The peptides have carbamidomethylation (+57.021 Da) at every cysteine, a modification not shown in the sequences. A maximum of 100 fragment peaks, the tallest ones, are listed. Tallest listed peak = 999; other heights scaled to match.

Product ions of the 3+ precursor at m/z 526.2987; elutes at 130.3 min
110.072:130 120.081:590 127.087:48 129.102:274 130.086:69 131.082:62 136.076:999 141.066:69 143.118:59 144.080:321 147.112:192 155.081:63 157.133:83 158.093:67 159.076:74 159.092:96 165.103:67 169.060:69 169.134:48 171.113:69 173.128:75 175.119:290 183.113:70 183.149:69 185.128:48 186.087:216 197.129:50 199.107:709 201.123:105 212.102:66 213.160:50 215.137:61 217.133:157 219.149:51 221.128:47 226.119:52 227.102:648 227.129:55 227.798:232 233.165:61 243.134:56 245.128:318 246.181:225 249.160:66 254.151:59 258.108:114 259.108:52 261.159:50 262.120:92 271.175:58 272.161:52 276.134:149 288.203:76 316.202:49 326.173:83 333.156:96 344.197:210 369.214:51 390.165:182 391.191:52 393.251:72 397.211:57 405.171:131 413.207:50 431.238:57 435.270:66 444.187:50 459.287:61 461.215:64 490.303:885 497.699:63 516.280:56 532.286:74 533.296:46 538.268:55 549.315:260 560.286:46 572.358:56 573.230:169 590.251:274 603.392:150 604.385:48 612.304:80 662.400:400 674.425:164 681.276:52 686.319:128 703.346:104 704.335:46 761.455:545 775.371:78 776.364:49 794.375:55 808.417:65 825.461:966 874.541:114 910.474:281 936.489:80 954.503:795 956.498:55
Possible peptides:
1) ANFQEIISALPFVK | fairly confident, 90%
Matched intensity: 32%
Protein's organism: Mus musculus
Assignments: 120.081 = imm F, 129.102 = y1-H2O+, 130.086 = y1-NH3+, 147.112 = y1+, 158.093 = a2+, 169.060 = b2-NH3+, 186.087 = b2+, 197.129 = y3++, 246.181 = y2+, 254.151 = int(ISA-H2O), 272.161 = int(ISA), 333.156 = b3+, 344.197 = int(PFV), 369.214 = int(SALP), 393.251 = y3+, 444.187 = b4-NH3+, 461.215 = b4+, 490.303 = y4+, 573.230 = b5-NH3+, 590.251 = b5+, 603.392 = y5+, 674.425 = y6+, 686.319 = b6-NH3+, 703.346 = b6+, 761.455 = y7+, 874.541 = y8+

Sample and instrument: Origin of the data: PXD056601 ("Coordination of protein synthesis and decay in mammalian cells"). The sample was obtained from Mus musculus. Proteolysis: trypsin. Mass spectrometer Orbitrap Exploris 480, fragmentation HCD.